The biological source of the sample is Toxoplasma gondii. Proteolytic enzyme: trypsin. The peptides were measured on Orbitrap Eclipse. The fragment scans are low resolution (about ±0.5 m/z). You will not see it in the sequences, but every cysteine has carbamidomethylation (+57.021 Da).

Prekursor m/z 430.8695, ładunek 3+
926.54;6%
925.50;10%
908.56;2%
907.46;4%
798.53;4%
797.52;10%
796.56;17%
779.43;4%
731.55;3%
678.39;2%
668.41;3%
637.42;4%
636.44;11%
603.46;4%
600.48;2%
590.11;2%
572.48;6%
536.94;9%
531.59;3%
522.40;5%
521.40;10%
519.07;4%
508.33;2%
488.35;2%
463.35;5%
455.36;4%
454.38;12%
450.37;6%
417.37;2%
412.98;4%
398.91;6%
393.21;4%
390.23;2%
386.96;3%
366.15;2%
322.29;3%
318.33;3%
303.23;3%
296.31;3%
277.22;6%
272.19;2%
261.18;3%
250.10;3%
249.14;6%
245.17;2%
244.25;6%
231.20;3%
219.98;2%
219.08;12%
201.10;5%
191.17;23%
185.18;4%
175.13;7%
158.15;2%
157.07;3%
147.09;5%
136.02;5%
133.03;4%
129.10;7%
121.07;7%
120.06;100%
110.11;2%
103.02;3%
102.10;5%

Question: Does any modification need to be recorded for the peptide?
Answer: No reportable modification.

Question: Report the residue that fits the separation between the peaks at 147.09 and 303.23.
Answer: Gap 156.14: arginine (R), residue mass 156.10.

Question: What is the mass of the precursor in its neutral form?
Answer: The neutral mass is 1289.587 Da, from (m/z − 1.00728) × 3.

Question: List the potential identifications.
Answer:
* FAFECDAFRK (prob. 99%)

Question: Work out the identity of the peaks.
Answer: F immonium (120.06), a2 (191.17), y6 (796.56), y7-H2O++ (454.38), b2 (219.08), y5 (636.44), y6 isotope (797.52), y7 (925.50), y4 (521.40), y8++ (536.94), y7 isotope (926.54), y9++ (572.48), y6++ (398.91), y3 (450.37), y7++ (463.35), y1 (147.09), y5 isotope (637.42), y2 (303.23)

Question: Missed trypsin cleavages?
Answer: Yes, 1; the enzyme did not cut after R9.

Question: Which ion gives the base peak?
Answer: Ion: F immonium. m/z: 120.06. Corresponds to the immonium ion of phenylalanine.

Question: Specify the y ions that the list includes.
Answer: y1, y2, y3, y4, y5, y6, y7, y8 and y9.